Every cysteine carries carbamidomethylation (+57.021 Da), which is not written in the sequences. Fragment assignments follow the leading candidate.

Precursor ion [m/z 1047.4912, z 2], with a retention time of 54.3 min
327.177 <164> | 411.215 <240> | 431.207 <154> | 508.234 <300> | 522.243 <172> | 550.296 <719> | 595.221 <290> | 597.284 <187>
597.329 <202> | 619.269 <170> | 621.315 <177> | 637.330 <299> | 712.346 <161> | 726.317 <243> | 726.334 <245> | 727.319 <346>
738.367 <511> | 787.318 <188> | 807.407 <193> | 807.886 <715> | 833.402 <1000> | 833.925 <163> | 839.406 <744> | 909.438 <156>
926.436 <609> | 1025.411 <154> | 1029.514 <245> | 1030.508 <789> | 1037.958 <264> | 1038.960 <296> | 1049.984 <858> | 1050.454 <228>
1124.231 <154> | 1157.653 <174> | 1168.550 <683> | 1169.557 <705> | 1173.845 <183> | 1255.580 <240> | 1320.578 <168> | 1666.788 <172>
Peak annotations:
| m/z | ion |
|---|---|
| 833.402 | y16^2+ |
| 839.406 | b8 |
| 550.296 | y5 |
| 1169.557 | y11 isotope |
| 1168.550 | y11 |
| 926.436 | b9 |
| 738.367 | y7 |
| 508.234 | b5-18 |
| 637.330 | y6 |
| 726.334 | b7 |
| 1255.580 | y12 |
| 597.284 | b6 |
| 619.269 | int PTTMTS |
Putative IDs:
  EIDAPAELSPTTMTSPISPH (0.90)
Modifications: none | Formula: C90H144N22O33S | Calculated mass: 2092.9987 Da | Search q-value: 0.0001 | Measured neutral mass: 2092.968 Da | Residues the ladder does not order: E1-A4, P5-A6, P10-M13, P16-H20

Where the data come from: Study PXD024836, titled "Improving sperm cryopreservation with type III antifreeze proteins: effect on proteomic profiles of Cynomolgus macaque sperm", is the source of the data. Conditions of this sample: organism: Macaca fascicularis; material: sperm. Proteolytic enzyme: trypsin. Measurements were performed with timsTOF Pro as the instrument.